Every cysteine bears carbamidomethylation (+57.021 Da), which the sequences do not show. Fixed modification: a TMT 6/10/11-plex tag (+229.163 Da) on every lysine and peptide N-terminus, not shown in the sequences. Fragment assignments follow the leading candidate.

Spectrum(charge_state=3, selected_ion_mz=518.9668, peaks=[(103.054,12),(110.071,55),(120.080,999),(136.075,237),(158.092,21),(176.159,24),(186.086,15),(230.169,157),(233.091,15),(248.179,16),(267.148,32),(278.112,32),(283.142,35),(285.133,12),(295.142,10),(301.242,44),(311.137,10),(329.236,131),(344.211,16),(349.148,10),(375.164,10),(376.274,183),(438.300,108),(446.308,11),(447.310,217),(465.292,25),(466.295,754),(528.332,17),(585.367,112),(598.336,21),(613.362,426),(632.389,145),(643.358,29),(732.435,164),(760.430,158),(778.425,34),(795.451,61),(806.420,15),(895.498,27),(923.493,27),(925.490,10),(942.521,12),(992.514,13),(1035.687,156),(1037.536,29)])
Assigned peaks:
  120.080 imm. F
  466.295 b2
  613.362 b3
  136.075 imm. Y
  447.310 y2
  376.274 y1
  732.435 a4
  760.430 b4
  230.169 intact tag
  632.389 y4
  329.236 b1
  585.367 a3
  438.300 a2
  795.451 y5
  110.071 imm. H
  301.242 a1
  283.142 internal-FY-CO
  778.425 y5-NH3
  267.148 internal-FF-CO
  278.112 internal-YN
  1037.536 b6
  895.498 a5
  923.493 b5
  158.092 internal-NA-CO
  186.086 internal-NA
  285.133 internal-HF
  942.521 y6
  295.142 internal-FF
  311.137 internal-FY
  925.490 y6-NH3
  349.148 internal-YNA
ID: VHFFYNAAK (99%)
Mods: only the fixed ones | Molecular formula: C70[13C]8H113N15[15N]2O16 | Precursor error: +1.6 ppm | Backbone bonds with an ion: 8 of 8 | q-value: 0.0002 | Taxon: Nematostella vectensis | Precursor neutral mass: 1553.879 Da

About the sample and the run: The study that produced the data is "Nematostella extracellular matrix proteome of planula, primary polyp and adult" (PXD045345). The analysed material came from Nematostella vectensis. Experimental condition: material: decellularized mesoglea (extracellular matrix). Digest: trypsin. Run on Q Exactive.